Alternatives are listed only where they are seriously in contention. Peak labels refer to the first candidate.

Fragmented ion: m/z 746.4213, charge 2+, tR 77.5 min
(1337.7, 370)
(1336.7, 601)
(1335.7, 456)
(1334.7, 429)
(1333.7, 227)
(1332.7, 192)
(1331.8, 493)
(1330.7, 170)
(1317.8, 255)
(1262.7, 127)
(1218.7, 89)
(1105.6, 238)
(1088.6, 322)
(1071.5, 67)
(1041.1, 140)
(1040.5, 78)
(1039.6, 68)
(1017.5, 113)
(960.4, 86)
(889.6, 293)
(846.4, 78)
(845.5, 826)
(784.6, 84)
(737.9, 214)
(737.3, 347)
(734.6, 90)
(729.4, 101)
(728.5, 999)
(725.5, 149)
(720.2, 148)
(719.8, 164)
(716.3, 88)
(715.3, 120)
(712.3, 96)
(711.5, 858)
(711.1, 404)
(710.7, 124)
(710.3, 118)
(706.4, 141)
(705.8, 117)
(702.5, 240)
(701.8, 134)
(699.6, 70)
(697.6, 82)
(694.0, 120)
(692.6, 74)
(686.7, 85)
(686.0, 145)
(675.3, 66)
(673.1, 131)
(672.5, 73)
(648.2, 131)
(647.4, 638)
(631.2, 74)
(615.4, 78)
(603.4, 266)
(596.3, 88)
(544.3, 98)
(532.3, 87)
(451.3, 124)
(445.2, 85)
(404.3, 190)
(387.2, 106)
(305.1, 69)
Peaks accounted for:
| m/z | ion |
|---|---|
| 845.5 | y7+ |
| 647.4 | b3+ |
| 737.3 | precursor-H2O++ |
| 1088.6 | y9+ |
| 889.6 | b5+ |
| 603.4 | y5+ |
| 1317.8 | b9+ |
| 1105.6 | b7+ |
| 404.3 | b1+ |
| 648.2 | b3+ isotope |
| 387.2 | y3+ |
| 1218.7 | b8+ |
| 532.3 | b2+ |
| 960.4 | y8+ |
| 846.4 | y7+ isotope |
| 1071.5 | y9-NH3+ |
Shortlist: {"(+304.21)-VQDLESELVR": "99%"}
Chemical formula: C58[13C]7H111N15[15N]2O22 | Theoretical neutral mass: 1490.8265 Da | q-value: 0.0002 | Measured neutral mass: 1490.828 Da | Residues the ladder does not order: L4-E5, S6-E7

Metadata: Sample organism: Streptomyces formicae. Sample conditions: material: whole-cell biomass; medium: SFM agar; time: 5 days growth. Digestion: trypsin. MS2 spectra: CID, acquired on Orbitrap Eclipse. MS2 resolution: low (0.5 m/z tolerance).